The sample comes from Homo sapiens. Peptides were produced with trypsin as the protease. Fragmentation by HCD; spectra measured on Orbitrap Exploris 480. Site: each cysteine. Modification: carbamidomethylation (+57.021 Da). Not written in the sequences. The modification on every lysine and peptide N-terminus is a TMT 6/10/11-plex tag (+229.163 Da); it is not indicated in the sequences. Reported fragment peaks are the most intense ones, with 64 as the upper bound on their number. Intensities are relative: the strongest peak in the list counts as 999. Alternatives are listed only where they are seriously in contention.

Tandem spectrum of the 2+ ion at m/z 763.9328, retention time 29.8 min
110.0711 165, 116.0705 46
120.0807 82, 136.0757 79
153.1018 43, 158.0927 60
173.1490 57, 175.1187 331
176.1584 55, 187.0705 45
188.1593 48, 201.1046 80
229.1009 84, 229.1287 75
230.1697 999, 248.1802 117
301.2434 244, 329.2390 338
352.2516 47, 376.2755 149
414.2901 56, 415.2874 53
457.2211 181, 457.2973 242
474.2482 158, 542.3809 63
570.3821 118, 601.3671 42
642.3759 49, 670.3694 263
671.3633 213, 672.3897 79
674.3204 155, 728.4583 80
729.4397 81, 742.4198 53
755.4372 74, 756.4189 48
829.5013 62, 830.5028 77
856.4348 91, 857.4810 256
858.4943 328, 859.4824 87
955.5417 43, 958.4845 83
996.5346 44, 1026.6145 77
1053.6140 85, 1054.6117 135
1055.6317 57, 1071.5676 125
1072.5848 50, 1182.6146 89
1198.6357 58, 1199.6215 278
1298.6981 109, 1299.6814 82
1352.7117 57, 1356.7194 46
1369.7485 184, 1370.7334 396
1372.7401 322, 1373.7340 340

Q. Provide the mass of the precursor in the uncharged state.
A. Mass (neutral) 1525.851 Da, computed as (m/z − 1.00728) × 2.

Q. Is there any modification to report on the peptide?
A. Modifications to report: none.

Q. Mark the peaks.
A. 175.1187 y1, 474.2482 y4, 670.3694 y6, 856.4348 y8, 1198.6357 y11, 329.2390 b1, 457.2973 b2, 570.3821 b3, 728.4583 b5, 1053.6140 b8, 158.0927 y1-NH3, 229.1287 y2-NH3, 457.2211 y4-NH3, 301.2434 a1, 542.3809 a3, 230.1697 intact tag

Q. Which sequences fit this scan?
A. VQLTGEPVPMAR [firm]

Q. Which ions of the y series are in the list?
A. y1, y4, y6, y8 and y11.

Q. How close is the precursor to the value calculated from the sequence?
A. The calculated m/z equals 763.9317; accordingly, the error equals +1.4 ppm.